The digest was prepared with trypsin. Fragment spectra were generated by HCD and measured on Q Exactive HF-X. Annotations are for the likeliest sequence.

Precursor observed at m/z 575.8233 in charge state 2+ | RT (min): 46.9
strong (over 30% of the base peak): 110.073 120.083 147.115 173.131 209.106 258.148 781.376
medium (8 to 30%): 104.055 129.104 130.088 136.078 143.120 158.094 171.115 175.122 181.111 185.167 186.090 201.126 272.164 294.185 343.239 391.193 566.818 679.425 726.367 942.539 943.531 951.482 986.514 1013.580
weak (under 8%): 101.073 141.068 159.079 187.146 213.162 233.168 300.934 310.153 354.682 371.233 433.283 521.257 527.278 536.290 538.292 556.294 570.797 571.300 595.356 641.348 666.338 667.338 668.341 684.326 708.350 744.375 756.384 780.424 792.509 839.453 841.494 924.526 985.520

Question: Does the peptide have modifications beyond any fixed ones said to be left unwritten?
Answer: Negative.

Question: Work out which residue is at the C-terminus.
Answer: That is lysine (K).

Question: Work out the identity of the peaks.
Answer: y1 +K = 147.12 | y2 +F = 294.19 | y5 +STI = 595.36 | y7 +FV = 841.49 | y8 +T = 942.54 | y9 +A = 1013.58 | b2 +HA = 209.11 | b3 +T = 310.15 | b5 +FV = 556.29 | b7 +ST = 744.38 | y1-H2O = 129.10 | y1-NH3 = 130.09 | y8-H2O = 924.53 | b7-H2O = 726.37 | b8-H2O = 839.45 | b9-H2O = 986.51 | a2 = 181.11 | prec-H2O(2+) = 566.82 | H immonium = 110.07 | F immonium = 120.08

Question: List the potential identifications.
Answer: HATFVSTIFK (almost certain, 99%)

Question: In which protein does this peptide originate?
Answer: Glycosyltransferase family 2 protein (KII88_01065, A0AB35FWV7, Leuconostoc gelidum), residues 160 to 169; number of other genes with the same peptide: 2.

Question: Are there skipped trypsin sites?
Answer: Missed cleavages: none.

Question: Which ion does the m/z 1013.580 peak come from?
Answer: The signal at m/z 1013.580 is annotated y9: the last 9 residues (ATFVSTIFK), charge 1+.